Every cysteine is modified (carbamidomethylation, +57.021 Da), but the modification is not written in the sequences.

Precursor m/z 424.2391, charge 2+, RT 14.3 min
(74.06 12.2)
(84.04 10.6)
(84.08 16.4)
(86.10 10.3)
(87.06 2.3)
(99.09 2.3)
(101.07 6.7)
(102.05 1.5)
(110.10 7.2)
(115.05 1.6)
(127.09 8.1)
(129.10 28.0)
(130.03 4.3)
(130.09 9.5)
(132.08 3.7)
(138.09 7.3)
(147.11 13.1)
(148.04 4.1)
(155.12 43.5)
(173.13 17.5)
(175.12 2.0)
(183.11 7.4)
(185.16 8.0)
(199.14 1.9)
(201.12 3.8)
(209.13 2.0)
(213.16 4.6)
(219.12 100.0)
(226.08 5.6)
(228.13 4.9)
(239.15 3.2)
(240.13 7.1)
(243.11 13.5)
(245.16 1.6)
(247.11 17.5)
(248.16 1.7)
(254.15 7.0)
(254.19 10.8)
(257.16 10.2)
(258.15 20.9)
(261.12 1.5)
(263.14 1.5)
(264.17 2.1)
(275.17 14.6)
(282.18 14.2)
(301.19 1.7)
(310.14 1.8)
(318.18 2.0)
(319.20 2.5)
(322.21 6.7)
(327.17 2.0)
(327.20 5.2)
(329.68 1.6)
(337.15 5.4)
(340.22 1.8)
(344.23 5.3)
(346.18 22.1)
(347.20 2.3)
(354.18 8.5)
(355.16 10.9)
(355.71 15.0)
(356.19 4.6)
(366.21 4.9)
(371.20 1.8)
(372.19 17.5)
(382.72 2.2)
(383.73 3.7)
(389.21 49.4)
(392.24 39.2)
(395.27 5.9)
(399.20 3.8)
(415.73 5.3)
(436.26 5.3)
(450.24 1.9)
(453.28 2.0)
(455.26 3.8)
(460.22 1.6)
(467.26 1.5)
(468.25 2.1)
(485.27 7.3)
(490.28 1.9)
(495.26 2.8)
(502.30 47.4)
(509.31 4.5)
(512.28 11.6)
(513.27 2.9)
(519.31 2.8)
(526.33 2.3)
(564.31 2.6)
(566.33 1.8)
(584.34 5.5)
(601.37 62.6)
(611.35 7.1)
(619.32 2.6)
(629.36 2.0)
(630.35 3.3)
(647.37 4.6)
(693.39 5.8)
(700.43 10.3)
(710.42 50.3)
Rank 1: M[Oxidation]VVINQK 0.99
Formula: C36H66N10O11S | Theoretical neutral mass: 846.4633 Da | From protein: magnesium-protoporphyrin IX monomethyl ester (oxidative) cyclase (KIW84_032779, A0A9D4XUV2) | Location: 344-350 | Protein's organism: Pisum sativum | Measured neutral mass: 846.464 Da
Annotated peaks:
y1: 147.11
y2: 275.17
y3: 389.21
y4: 502.30
y5: 601.37
y5^2: 301.19
y6: 700.43
b2: 247.11
b3: 346.18
y1-H2O: 129.10
y1-NH3: 130.09
y2-H2O: 257.16
y2-NH3: 258.15
y3-H2O: 371.20
y3-NH3: 372.19
y4-NH3: 485.27
y5-NH3: 584.34
b2-CH4SO: 183.11
b3-CH4SO: 282.18
b4-CH4SO: 395.27
b5-CH4SO: 509.31
a2: 219.12
a3: 318.18
parent-CH4SO^2: 392.24
parent-NH3^2: 415.73
VI-CO internal: 185.16
VV internal: 199.14
VI internal: 213.16
IN internal: 228.13
NQ internal: 243.11
VIN internal: 327.20
INQ internal: 356.19
VINQ internal: 455.26
imm(Q-NH3): 84.04
imm(K-NH3): 84.08
imm(L/I): 86.10
imm(N): 87.06
imm(Q): 101.07

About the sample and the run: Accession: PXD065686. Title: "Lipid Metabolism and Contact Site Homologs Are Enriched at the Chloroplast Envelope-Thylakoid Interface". Organism(s): Lathyrus oleraceus. Sample details: material: chloroplast membrane fraction; extract: sucrose gradient membrane fraction, in-gel tryptic digest. Protease: trypsin. The mass spectrometer was Orbitrap Eclipse.